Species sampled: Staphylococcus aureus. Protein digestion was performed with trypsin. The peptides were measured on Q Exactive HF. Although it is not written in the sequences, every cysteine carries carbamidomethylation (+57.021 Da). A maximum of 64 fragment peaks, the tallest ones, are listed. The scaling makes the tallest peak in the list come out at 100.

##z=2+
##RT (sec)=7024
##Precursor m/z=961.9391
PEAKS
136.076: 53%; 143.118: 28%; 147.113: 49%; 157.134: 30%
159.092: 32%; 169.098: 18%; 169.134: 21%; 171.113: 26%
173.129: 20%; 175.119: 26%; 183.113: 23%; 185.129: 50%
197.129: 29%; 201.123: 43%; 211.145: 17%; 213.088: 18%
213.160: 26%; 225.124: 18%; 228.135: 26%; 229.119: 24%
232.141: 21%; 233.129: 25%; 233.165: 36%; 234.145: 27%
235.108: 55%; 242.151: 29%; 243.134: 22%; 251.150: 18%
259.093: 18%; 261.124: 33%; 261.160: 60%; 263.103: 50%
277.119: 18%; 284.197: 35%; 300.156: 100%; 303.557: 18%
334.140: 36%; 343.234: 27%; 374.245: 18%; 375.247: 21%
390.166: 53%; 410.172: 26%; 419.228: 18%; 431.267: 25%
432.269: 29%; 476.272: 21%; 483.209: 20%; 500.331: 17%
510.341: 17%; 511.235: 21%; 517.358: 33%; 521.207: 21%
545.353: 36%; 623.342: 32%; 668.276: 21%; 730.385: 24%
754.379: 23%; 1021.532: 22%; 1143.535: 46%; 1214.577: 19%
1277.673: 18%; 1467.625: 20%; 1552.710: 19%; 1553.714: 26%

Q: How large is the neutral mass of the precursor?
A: 1921.864 Da [(m/z − 1.00728) × 2].

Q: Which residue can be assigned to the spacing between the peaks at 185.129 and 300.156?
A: Gap 115.027: aspartate (D), residue mass 115.027.

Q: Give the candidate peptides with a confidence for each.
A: LADFFDAPYEMFLESK
P(correct): 0.90

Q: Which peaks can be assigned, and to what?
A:
y1 147.113
y2 234.145
y4 476.272
y5 623.342
y6 754.379
y9 1143.535
y10 1214.577
b2 185.129
b3 300.156
a2 157.134
internal ADF 334.140
internal PYE 390.166
internal DFF 410.172
internal PYEM 521.207
internal PYEMF 668.276
immonium Y 136.076

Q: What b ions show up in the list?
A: b2 and b3.

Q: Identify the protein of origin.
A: Helix-turn-helix domain-containing protein (ACR79_09095, W8UTF4), residues 55 to 70 (other genes whose proteins hold it: 1).

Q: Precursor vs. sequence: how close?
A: Referenced to the computed m/z of 961.9477, the error is -8.9 ppm.